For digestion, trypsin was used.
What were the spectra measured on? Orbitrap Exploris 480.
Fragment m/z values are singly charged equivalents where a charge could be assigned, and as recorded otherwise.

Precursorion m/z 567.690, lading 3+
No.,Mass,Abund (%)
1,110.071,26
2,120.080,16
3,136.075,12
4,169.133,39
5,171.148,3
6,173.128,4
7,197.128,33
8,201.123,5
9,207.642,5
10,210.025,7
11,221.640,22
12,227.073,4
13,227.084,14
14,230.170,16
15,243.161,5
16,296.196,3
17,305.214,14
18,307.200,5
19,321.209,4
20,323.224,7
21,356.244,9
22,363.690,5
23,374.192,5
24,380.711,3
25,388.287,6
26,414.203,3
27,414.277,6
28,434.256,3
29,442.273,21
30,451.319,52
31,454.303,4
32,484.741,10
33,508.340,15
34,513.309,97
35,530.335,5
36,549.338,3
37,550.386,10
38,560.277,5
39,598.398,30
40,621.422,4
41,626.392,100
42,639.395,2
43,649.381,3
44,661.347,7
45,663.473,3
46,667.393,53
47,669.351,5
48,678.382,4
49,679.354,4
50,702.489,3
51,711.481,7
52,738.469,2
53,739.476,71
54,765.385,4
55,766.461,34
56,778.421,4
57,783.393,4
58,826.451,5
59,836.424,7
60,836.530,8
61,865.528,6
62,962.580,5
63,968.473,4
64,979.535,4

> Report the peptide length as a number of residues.
The peptide has 10 residues.

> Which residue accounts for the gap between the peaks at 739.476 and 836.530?
The distance between the peaks is 97.054, which fits the residue mass of proline (P), 97.053.

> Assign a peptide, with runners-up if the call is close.
1. [TMTpro]-HALLPVVTDK[TMTpro] - 99%

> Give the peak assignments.
y1 at 451.319 | y3 at 667.393 | y4 at 766.461 | y5 at 865.528 | y6 at 962.580 | b1 at 442.273 | b1++ at 221.640 | b2 at 513.309 | b3 at 626.392 | b4 at 739.476 | b5 at 836.530 | y3-H2O at 649.381 | a1 at 414.277 | a3 at 598.398 | a4 at 711.481 | int PV-CO at 169.133 | int VT-CO at 173.128 | int PV at 197.128 | int VT at 201.123 | int PVV at 296.196 | imm. H at 110.071 | tag ion at 305.214

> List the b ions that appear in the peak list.
b1, b2, b3, b4 and b5.

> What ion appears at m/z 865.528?
That's y5 at m/z 865.528, in other words the last 5 residues (VVTDK), charge 1+.

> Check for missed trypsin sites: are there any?
No missed cleavages.